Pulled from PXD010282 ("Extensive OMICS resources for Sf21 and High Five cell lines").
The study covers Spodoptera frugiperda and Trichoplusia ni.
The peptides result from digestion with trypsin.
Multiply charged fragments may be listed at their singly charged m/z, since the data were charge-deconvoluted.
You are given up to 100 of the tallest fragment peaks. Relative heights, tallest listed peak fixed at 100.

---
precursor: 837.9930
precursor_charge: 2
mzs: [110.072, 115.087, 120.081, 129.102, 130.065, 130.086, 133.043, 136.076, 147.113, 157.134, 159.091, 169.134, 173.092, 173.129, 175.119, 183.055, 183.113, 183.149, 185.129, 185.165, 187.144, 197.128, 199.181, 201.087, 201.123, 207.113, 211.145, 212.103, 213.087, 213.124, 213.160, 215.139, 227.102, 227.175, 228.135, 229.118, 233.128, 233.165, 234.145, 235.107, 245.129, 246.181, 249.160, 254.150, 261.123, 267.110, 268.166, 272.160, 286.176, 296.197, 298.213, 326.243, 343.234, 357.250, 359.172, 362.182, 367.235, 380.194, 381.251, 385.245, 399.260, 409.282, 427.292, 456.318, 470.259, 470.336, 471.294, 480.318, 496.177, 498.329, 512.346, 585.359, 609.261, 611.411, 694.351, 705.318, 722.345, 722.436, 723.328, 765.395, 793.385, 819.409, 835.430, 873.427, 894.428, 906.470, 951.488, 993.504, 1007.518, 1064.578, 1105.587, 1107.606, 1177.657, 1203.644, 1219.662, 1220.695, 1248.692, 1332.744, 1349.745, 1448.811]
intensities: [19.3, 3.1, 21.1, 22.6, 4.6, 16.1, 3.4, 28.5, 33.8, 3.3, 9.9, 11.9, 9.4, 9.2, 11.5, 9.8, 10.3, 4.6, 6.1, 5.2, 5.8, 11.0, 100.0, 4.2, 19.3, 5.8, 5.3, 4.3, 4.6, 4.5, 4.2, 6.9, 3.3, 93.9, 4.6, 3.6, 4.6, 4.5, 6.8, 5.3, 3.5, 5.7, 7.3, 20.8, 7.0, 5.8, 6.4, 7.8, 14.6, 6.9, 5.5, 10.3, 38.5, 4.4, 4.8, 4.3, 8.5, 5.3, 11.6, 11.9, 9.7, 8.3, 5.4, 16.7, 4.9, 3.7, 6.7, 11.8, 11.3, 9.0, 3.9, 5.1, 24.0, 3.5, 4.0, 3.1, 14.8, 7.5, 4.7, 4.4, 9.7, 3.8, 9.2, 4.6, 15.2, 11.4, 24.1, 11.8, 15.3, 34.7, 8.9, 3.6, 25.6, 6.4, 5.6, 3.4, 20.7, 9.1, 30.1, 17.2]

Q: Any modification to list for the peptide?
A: No reportable modification.

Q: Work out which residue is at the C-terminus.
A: It is lysine (K).

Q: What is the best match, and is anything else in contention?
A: LIVTALLNDHELPVK - almost certain, 99%

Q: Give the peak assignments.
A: {"199.181": "a2", "227.175": "b2", "343.234": "y3", "1064.578": "y9", "147.113": "y1", "1349.745": "y12", "1177.657": "y10", "951.488": "y8", "129.102": "y1-H2O", "254.150": "VTA-H2O internal", "1248.692": "y11", "110.072": "imm H", "201.123": "VT internal", "1448.811": "y13", "456.318": "y4", "130.086": "y1-NH3", "286.176": "TAL internal", "169.134": "PV-CO internal", "385.245": "IVTA internal", "480.318": "b5-H2O", "496.177": "NDHE internal", "197.128": "PV internal", "326.243": "b3", "183.113": "VT-H2O internal", "399.260": "TALL internal", "173.092": "TA internal", "173.129": "VT-CO internal", "1332.744": "b12", "498.329": "b5", "409.282": "b4-H2O", "272.160": "VTA internal", "268.166": "TAL-H2O internal", "185.129": "AL internal", "267.110": "HE internal", "246.181": "y2", "1219.662": "b11", "298.213": "ALL internal", "427.292": "b4", "380.194": "HEL internal", "211.145": "LP internal", "185.165": "IV-CO internal", "585.359": "y5", "183.149": "LP-CO internal", "228.135": "LN internal", "362.182": "HEL-H2O internal", "213.160": "IV internal", "470.336": "a5", "611.411": "b6", "157.134": "AL-CO internal"}